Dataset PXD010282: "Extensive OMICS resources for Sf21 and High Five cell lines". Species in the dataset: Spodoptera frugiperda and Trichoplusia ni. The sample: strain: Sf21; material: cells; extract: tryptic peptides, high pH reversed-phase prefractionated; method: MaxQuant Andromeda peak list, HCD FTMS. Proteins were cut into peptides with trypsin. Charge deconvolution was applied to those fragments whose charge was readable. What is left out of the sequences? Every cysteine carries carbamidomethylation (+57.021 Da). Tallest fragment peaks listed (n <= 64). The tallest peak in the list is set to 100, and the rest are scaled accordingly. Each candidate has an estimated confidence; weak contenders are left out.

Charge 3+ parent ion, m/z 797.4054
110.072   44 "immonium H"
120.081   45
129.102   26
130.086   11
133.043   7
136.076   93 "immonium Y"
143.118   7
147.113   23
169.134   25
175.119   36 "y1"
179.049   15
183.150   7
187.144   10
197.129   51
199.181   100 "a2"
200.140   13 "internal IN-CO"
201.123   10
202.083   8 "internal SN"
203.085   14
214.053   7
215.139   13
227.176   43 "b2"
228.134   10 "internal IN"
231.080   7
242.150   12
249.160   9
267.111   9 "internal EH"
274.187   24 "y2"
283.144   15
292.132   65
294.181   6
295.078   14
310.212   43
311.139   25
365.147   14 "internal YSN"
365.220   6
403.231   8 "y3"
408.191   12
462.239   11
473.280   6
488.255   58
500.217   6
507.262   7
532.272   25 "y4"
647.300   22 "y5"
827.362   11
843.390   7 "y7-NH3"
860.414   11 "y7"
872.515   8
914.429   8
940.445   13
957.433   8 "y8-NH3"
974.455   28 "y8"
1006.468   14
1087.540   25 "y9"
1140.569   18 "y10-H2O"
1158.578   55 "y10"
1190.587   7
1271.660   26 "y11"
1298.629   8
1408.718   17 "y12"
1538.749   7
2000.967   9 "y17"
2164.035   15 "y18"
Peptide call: LLYSNYVEHLAINNVDEEVR
P(correct): 0.99
Modified residues: none; Mass error: +1.2 ppm; Matched intensity: 51%; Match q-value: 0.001; Specificity: one end was not made by the enzyme; Order not fixed by the main ion series: S4-E8, N14-V15